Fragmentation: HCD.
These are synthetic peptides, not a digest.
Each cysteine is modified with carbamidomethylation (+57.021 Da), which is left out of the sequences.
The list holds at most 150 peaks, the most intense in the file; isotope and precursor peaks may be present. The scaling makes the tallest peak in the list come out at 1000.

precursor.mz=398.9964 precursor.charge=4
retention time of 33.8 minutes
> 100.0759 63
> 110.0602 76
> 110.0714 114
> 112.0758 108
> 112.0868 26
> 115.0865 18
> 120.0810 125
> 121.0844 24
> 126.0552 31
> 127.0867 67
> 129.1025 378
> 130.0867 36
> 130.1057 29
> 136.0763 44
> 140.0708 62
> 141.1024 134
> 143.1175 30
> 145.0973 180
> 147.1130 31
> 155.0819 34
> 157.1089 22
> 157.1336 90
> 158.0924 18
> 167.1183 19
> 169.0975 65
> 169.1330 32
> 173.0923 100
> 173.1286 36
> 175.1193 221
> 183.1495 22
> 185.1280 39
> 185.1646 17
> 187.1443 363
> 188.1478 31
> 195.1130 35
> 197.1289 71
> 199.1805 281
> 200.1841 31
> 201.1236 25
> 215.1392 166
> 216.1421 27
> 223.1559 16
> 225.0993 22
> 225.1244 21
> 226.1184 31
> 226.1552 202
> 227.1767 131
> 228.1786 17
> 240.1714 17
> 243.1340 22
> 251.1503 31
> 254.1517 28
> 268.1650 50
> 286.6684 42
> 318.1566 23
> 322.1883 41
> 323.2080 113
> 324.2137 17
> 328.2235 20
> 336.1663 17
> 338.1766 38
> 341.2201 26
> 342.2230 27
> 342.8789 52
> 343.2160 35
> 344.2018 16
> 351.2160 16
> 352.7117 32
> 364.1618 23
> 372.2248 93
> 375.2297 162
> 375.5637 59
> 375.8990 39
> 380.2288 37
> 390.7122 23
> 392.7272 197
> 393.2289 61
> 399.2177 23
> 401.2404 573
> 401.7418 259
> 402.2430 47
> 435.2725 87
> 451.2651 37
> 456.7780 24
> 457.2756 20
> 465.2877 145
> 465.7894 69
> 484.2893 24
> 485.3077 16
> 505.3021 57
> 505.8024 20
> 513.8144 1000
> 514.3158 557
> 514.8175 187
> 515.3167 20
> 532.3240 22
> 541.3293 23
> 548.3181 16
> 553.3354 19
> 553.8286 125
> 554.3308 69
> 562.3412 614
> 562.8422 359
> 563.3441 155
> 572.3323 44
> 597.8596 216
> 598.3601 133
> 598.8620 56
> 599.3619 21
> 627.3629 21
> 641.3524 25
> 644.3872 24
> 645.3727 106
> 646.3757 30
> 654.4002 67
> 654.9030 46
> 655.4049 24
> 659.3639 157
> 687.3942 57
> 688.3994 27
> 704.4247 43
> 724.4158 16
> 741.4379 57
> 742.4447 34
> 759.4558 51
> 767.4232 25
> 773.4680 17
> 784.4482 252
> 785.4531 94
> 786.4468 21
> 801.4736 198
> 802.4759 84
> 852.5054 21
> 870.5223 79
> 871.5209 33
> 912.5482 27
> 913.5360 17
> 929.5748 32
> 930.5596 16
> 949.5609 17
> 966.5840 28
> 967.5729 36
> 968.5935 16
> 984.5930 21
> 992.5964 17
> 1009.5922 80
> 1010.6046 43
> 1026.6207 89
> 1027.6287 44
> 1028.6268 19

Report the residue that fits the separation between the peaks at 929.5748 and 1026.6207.
The peaks are 97.0459 apart, matching proline (P) with residue mass 97.0528.

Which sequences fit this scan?
ATLLAPPKPPRLYR
Estimated confidence: 0.99

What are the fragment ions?
y1 +R 175.1193; y3 +LY 451.2651; y5 +PR 704.4247; y5++ 352.7117; y6 +P 801.4736; y6++ 401.2404; y7 +K 929.5748; y7++ 465.2877; y8 +P 1026.6207; y8++ 513.8144; y8+++ 342.8789; y9++ +P 562.3412; y9+++ 375.2297; y10++ +A 597.8596; y11++ +L 654.4002; b2 +AT 173.0923; y1-H2O 157.1089; y1-NH3 158.0924; y5-NH3 687.3942; y5-NH3++ 344.2018; y6-NH3 784.4482; y6-NH3++ 392.7272; y7-NH3 912.5482; y7-NH3++ 456.7780; y8-NH3 1009.5922; y8-NH3++ 505.3021; y9-NH3++ 553.8286; b2-H2O 155.0819; b3-H2O 268.1650; b10-H2O 968.5935; a2 145.0973; internal AP-CO 141.1024; internal LA-CO 157.1336; internal PP-CO 167.1183; internal AP 169.0975; internal LA 185.1280; internal TL-CO 187.1443; internal PP 195.1130; internal TL-H2O 197.1289; internal LL-CO 199.1805; internal TL 215.1392; internal PK 226.1552; internal LL 227.1767; internal PPK 323.2080; internal TLL 328.2235; internal PPR 351.2160; internal PPRLY 627.3629; imm. R-NH3 112.0868; imm. Y 136.0763; internal TL-CO isotope 188.1478; internal LL-CO isotope 200.1841; internal TL isotope 216.1421; internal LL isotope 228.1786; internal PPK isotope 324.2137; y8+++ isotope 343.2160; y9+++ isotope 375.5637; y9+++ 2nd isotope 375.8990; y6-NH3++ isotope 393.2289; y6++ isotope 401.7418; y6++ 2nd isotope 402.2430; y7-NH3++ isotope 457.2756; y7++ isotope 465.7894; y8-NH3++ isotope 505.8024; y8++ isotope 514.3158; y8++ 2nd isotope 514.8175; y8++ 3rd isotope 515.3167; y9-NH3++ isotope 554.3308; y9++ isotope 562.8422; y9++ 2nd isotope 563.3441; y10++ isotope 598.3601; y10++ 2nd isotope 598.8620; y10++ 3rd isotope 599.3619; y11++ isotope 654.9030; y11++ 2nd isotope 655.4049; y5-NH3 isotope 688.3994; y6-NH3 isotope 785.4531; y6 isotope 802.4759; y8-NH3 isotope 1010.6046; y8 isotope 1027.6287; y8 2nd isotope 1028.6268

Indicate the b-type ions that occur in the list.
b2.

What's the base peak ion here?
It is y8++ at m/z 513.8144: the last 8 residues (PKPPRLYR), charge 2+.